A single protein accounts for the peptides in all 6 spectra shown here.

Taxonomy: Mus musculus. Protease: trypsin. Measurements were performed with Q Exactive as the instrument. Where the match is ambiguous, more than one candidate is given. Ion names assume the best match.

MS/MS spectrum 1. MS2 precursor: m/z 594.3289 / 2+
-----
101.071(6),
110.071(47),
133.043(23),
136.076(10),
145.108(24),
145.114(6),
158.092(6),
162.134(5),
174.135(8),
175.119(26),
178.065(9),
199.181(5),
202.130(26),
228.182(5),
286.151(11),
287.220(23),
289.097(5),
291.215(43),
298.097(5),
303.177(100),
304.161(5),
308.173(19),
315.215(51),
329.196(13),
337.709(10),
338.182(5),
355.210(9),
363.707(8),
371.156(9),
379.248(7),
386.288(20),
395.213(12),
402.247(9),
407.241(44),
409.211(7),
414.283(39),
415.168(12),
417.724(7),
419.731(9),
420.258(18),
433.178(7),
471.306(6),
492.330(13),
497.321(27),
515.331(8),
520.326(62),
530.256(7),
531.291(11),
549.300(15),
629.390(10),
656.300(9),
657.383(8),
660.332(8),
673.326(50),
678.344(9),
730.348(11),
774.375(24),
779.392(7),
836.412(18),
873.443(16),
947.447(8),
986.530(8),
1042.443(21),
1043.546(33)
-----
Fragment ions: 175.119: y(1) | 303.177: y(2) | 673.326: y(6) | 774.375: y(7) | 873.443: y(8) | 986.530: y(9) | 202.130: b(1) | 315.215: b(2) | 414.283: b(3) | 515.331: b(4) | 158.092: y(1)-NH3 | 286.151: y(2)-NH3 | 656.300: y(6)-NH3 | 497.321: b(4)-H2O | 174.135: a(1) | 287.220: a(2) | 386.288: a(3) | 371.156: int. PGTD | 101.071: Imm-Q | 145.108: tag ion
Peptide call: [iTRAQ4plex]-GLVTPGTDQR
Est. probability: 0.99
Other candidates: n/a

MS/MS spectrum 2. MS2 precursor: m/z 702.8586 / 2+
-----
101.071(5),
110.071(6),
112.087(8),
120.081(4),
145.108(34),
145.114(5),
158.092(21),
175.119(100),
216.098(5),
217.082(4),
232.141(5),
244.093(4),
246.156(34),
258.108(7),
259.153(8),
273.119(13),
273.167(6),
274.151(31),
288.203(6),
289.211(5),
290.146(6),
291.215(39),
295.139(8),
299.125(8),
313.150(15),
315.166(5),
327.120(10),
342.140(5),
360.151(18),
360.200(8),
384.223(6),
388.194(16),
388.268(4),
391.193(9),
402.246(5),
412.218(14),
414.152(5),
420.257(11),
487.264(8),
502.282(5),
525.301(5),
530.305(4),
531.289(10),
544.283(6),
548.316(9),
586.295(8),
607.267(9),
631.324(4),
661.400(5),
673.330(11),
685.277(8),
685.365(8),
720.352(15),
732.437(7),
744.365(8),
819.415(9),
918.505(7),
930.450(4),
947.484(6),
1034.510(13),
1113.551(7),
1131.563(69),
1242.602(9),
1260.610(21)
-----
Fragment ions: 175.119: y(1) | 290.146: y(2) | 391.193: y(3) | 607.267: y(5) | 720.352: y(6) | 819.415: y(7) | 947.484: y(8) | 1034.510: y(9) | 1131.563: y(10) | 274.151: b(1) | 586.295: b(4) | 685.365: b(5) | 158.092: y(1)-NH3 | 273.119: y(2)-NH3 | 930.450: y(8)-NH3 | 1113.551: y(10)-H2O | 246.156: a(1) | 216.098: int. SQ | 217.082: int. SE | 295.139: int. PSQ-H2O | 313.150: int. PSQ | 315.166: int. SQV | 412.218: int. PSQV | 525.301: int. PSQVI | 101.071: Imm-Q | 112.087: Imm-R-NH3 | 145.108: tag ion
Peptide call: [iTRAQ4plex]-EPSQVISETDR
Est. probability: 0.99
Other candidates: n/a

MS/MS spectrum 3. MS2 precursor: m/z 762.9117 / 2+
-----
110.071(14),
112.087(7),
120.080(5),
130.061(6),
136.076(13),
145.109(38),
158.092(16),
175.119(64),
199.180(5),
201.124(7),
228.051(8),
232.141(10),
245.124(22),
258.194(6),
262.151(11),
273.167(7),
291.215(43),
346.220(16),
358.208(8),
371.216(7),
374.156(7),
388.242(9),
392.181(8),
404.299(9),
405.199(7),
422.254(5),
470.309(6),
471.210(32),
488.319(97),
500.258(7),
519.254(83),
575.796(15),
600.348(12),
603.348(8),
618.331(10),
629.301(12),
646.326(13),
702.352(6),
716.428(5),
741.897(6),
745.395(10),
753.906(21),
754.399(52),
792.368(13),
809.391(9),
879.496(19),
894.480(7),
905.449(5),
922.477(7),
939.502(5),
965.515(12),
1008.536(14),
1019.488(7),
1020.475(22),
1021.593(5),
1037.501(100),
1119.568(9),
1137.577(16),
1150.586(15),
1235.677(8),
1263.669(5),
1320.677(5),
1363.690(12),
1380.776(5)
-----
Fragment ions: 175.119: y(1) | 262.151: y(2) | 488.319: y(4) | 603.348: y(5) | 716.428: y(6) | 879.496: y(7) | 1008.536: y(8) | 1137.577: y(9) | 232.141: b(1) | 388.242: b(2) | 646.326: b(4) | 809.391: b(5) | 405.199: b(5)++ | 922.477: b(6) | 1037.501: b(7) | 519.254: b(7)++ | 1150.586: b(8) | 575.796: b(8)++ | 1263.669: b(9) | 158.092: y(1)-NH3 | 245.124: y(2)-NH3 | 358.208: y(3)-NH3 | 470.309: y(4)-H2O | 1119.568: y(9)-H2O | 371.216: b(2)-NH3 | 500.258: b(3)-NH3 | 629.301: b(4)-NH3 | 792.368: b(5)-NH3 | 905.449: b(6)-NH3 | 1019.488: b(7)-H2O | 1020.475: b(7)-NH3 | 618.331: a(4) | 894.480: a(6) | 1235.677: a(9) | 753.906: precursor-H2O++ | 754.399: precursor-NH3++ | 201.124: int. LS | 392.181: int. YLD | 112.087: Imm-R-NH3 | 136.076: Imm-Y | 145.109: tag ion
Peptide call: [iTRAQ4plex]-SREEYLDLLSR
Est. probability: 0.99
Other candidates: n/a

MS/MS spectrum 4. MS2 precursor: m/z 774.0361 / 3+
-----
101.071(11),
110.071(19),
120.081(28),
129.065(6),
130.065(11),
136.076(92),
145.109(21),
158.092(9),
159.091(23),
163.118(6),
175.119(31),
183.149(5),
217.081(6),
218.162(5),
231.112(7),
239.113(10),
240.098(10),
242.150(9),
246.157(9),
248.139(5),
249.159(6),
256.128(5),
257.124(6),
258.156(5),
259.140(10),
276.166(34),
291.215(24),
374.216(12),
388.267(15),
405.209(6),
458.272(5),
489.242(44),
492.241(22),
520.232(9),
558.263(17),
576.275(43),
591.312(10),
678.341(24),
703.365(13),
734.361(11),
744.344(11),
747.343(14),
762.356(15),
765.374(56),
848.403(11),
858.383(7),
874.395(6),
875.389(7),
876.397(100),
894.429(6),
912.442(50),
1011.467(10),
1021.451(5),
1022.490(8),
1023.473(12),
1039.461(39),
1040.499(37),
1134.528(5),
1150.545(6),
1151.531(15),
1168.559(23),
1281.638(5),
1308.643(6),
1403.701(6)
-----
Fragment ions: 175.119: y(1) | 276.166: y(2) | 405.209: y(3) | 492.241: y(4) | 591.312: y(5) | 678.341: y(6) | 765.374: y(7) | 912.442: y(8) | 1040.499: y(9) | 1168.559: y(10) | 1281.638: y(11) | 246.157: b(1) | 374.216: b(2) | 489.242: b(3) | 576.275: b(4) | 762.356: b(5) | 876.397: b(6) | 1039.461: b(7) | 158.092: y(1)-NH3 | 258.156: y(2)-H2O | 259.140: y(2)-NH3 | 894.429: y(8)-H2O | 1022.490: y(9)-H2O | 1023.473: y(9)-NH3 | 1150.545: y(10)-H2O | 1151.531: y(10)-NH3 | 558.263: b(4)-H2O | 744.344: b(5)-H2O | 858.383: b(6)-H2O | 1021.451: b(7)-H2O | 1134.528: b(8)-H2O | 218.162: a(1) | 734.361: a(5) | 848.403: a(6) | 1011.467: a(7) | 217.081: int. SE | 242.150: int. LQ | 257.124: int. QQ | 101.071: Imm-Q | 120.081: Imm-F | 136.076: Imm-Y | 159.091: Imm-W | 145.109: tag ion
Peptide call: [iTRAQ4plex]-TQDSWNYLQQFSSVSETR
Est. probability: 0.99
Other candidates: n/a

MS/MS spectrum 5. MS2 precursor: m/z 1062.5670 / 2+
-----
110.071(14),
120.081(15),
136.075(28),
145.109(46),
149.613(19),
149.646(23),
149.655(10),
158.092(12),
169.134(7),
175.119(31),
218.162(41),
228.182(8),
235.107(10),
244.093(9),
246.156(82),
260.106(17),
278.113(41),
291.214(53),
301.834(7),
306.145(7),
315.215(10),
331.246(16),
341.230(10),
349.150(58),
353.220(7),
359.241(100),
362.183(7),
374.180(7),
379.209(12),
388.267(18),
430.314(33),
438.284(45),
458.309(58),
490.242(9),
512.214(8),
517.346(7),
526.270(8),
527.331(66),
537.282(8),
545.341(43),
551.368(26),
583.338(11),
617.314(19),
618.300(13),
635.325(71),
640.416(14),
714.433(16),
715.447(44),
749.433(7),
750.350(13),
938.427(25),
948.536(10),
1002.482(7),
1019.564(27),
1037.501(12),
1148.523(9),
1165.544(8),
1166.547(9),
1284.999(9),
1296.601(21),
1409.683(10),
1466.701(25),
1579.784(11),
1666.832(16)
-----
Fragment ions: 175.119: y(1) | 379.209: y(3) | 635.325: y(5) | 750.350: y(6) | 938.427: y(8) | 1037.501: y(9) | 1296.601: y(11) | 1409.683: y(12) | 1466.701: y(13) | 1579.784: y(14) | 1666.832: y(15) | 246.156: b(1) | 359.241: b(2) | 458.309: b(3) | 545.341: b(4) | 715.447: b(6) | 158.092: y(1)-NH3 | 362.183: y(3)-NH3 | 490.242: y(4)-NH3 | 618.300: y(5)-NH3 | 1148.523: y(10)-NH3 | 341.230: b(2)-H2O | 527.331: b(4)-H2O | 640.416: b(5)-H2O | 218.162: a(1) | 331.246: a(2) | 430.314: a(3) | 517.346: a(4) | 244.093: int. DQ | 260.106: int. MQ | 120.081: Imm-F | 145.109: tag ion
Peptide call: [iTRAQ4plex]-TLVSLGLMQVSTDQQGFR
Est. probability: 0.99
Other candidates: n/a

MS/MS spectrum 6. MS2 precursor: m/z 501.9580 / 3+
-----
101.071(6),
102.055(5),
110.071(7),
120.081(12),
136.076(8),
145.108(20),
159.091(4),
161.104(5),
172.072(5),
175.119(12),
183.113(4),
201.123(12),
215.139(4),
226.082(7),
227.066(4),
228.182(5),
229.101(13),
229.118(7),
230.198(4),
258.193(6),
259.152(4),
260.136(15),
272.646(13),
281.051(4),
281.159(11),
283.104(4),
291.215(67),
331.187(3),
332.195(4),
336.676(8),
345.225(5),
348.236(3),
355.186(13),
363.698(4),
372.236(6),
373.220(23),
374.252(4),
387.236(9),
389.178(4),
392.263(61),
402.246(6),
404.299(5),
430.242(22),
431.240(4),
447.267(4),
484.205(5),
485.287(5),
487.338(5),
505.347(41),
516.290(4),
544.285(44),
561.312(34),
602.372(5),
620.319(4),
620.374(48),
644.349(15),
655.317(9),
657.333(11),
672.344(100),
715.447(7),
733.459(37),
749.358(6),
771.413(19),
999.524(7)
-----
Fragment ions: 291.215: y(1) | 392.263: y(2) | 505.347: y(3) | 620.374: y(4) | 733.459: y(5) | 260.136: b(1) | 373.220: b(2) | 430.242: b(3) | 544.285: b(4) | 672.344: b(5) | 771.413: b(6) | 999.524: b(8) | 374.252: y(2)-H2O | 487.338: y(3)-H2O | 715.447: y(5)-H2O | 655.317: b(5)-NH3 | 345.225: a(2) | 402.246: a(3) | 516.290: a(4) | 644.349: a(5) | 172.072: int. GN | 201.123: int. LD-CO | 215.139: int. LT | 229.118: int. LD | 101.071: Imm-Q | 145.108: tag ion
Peptide call: [iTRAQ4plex]-DLGNQVLDLTK[iTRAQ4plex]
Est. probability: 0.99
Other candidates: n/a

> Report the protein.
Glutamine rich 2 (Qrich2, A0A140LIY9).